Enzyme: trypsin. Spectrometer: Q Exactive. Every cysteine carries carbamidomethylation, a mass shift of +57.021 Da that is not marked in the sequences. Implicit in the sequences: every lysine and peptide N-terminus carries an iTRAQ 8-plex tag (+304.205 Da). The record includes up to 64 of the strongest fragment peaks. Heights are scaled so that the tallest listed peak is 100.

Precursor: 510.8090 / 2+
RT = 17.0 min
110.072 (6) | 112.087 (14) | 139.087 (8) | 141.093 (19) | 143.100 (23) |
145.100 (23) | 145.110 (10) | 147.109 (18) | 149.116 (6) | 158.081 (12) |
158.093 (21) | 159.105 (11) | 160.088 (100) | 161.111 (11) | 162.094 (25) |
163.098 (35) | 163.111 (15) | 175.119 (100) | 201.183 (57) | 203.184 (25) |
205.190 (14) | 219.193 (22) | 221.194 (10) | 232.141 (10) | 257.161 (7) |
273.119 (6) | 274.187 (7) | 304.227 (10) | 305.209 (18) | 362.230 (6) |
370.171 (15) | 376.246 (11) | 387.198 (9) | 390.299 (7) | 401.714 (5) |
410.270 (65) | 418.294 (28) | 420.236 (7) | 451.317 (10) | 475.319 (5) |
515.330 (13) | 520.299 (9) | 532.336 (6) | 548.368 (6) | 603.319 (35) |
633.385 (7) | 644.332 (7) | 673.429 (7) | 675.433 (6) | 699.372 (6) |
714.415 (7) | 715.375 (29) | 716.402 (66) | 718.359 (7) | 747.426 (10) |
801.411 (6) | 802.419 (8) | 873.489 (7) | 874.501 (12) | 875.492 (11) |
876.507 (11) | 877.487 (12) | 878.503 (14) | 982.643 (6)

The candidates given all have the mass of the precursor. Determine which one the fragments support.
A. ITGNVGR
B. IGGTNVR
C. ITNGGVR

IGGTNVR, listed as B.

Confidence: 0.99
Peak annotations:
y1	175.119
y2	274.187
y6	603.319
b1	418.294
b2	475.319
b3	532.336
b4	633.385
b5	747.426
y1-NH3	158.093
y2-NH3	257.161
a1	390.299
int(GTN)	273.119
imm. R-NH3	112.087